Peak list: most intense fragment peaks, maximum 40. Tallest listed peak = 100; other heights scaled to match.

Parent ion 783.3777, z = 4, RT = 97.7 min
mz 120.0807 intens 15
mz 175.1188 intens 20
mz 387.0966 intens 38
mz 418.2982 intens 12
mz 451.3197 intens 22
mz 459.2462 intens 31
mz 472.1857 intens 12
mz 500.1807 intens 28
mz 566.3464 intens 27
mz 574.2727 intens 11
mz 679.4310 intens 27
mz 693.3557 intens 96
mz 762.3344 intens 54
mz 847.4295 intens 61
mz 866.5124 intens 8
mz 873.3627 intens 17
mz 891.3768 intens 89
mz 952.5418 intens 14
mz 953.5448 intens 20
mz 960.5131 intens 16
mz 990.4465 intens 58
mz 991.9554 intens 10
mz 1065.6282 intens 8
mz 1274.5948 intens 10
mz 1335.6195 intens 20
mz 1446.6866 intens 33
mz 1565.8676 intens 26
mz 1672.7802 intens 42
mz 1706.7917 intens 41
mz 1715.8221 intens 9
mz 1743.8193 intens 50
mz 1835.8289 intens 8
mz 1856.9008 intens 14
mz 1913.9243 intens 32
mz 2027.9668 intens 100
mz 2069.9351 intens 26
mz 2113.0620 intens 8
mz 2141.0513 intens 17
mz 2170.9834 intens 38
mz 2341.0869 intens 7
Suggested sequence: (+304.21)-IC(+57.02)DPGLTSFEPEALGNLVEGMDFHR + a sodium ion in place of a proton (+21.982 Da) (site open) (90%)
Source protein: Calcium/calmodulin-dependent protein kinase type II subunit beta (Camk2b, P08413) | Position in protein: 436-460 | Neutral mass: 3129.482 Da
Matched peaks:
2027.9668 b16
693.3557 b3
891.3768 y7
847.4295 b5
990.4465 y8
762.3344 y6
1743.8193 b13
1672.7802 b12
1706.7917 y15
2170.9834 y19
1913.9243 b15
459.2462 y3
2069.9351 y18
175.1188 y1
873.3627 y7-H2O
2141.0513 b17
960.5131 b6
120.0807 F immonium
1856.9008 b14
418.2982 b1
574.2727 y4
991.9554 y17^2
1274.5948 y11
1715.8221 a13
2113.0620 a17
1835.8289 y16
2341.0869 y21

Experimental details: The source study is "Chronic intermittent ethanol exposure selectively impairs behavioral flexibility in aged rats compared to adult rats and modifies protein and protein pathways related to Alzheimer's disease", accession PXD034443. Species sampled: Rattus norvegicus. Conditions of this sample: material: hippocampus; time: young adult (8 weeks old at start); tmt mix: ethanol gavage and water gavage rats; fraction: 23. The proteins had been digested by trypsin. Measurements were performed with Q Exactive HF as the instrument.